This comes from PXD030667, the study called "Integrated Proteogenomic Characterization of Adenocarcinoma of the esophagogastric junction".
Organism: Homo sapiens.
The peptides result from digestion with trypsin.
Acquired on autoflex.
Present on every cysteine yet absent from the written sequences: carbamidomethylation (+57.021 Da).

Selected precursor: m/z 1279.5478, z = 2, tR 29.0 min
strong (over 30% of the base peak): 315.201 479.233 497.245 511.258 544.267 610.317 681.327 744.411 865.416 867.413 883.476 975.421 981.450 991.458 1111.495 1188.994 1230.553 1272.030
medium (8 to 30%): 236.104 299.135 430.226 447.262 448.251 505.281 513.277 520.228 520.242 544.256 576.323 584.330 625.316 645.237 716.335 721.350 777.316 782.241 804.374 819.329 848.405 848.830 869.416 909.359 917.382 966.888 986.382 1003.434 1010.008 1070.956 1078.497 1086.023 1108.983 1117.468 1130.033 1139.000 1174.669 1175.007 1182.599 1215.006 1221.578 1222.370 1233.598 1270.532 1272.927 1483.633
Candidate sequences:
* LAYYVQEQDSGQSGS[Phospho]PSHNDPAK, probability 0.85
* something unlisted, probability 0.15
Chemical formula: C105H157N30O43P
Mass error: +2.0 ppm
Share of listed intensity explained: 36%
Backbone bonds with an ion: 8 of 22
Termini: one end was not made by the enzyme
Order taken from the database: L1-Y4, Q6-E7, Q8-S15, P16-S17, P21-K23
Marked peaks:
* 315.201 = y3
* 1230.553 = prec-H3PO4^2+
* 867.413 = b7
* 865.416 = y8
* 610.317 = b5
* 681.327 = y6
* 511.258 = b4
* 991.458 = y10-H3PO4
* 544.267 = y5
* 975.421 = y19-H3PO4^2+
* 1270.532 = prec-H2O^2+
* 721.350 = b6-NH3
* 430.226 = y4
* 1078.497 = y11-H3PO4